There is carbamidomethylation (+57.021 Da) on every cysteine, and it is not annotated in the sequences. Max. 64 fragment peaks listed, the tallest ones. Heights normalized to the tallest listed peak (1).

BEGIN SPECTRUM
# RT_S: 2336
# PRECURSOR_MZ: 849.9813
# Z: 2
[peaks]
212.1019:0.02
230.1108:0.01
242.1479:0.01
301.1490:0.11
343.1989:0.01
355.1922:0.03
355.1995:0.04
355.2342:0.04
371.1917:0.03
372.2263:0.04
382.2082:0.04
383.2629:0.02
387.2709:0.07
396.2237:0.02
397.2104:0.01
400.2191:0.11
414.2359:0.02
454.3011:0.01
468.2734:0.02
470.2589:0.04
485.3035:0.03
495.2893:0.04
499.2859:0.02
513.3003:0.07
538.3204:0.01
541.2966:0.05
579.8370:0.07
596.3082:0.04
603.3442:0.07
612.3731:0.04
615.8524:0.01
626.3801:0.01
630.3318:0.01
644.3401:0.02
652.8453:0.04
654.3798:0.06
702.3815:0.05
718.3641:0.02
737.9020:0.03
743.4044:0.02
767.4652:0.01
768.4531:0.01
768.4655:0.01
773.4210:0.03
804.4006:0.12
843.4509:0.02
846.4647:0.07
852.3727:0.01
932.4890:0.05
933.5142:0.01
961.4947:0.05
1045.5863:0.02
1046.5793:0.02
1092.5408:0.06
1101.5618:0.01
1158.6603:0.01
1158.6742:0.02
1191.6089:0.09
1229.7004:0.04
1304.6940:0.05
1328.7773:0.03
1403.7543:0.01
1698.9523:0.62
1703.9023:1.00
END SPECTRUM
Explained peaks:
804.4006 y7
932.4890 y8
1045.5863 y9
1158.6603 y10
579.8370 y10++
1229.7004 y11
1328.7773 y12
371.1917 b4
470.2589 b5
541.2966 b6
654.3798 b7
767.4652 b8
230.1108 a3
343.1989 a4
513.3003 a6
1698.9523 prec
Match: GAELVALIKPQFEAGR (90%)
Modifications: none
Precursor mass error: +0.9 ppm
Share of listed intensity explained: 33%
Protein: rRNA methylase (CCNA_01385, A0A0H3C7Y8)
Order taken from the database: G1-L4, P10-R16

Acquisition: Source organism: Caulobacter vibrioides NA1000. Recorded for this sample: strain: NA1000; material: whole cells. The protein sample was treated with trypsin for digestion. Mass spectrometer used: timsTOF Pro.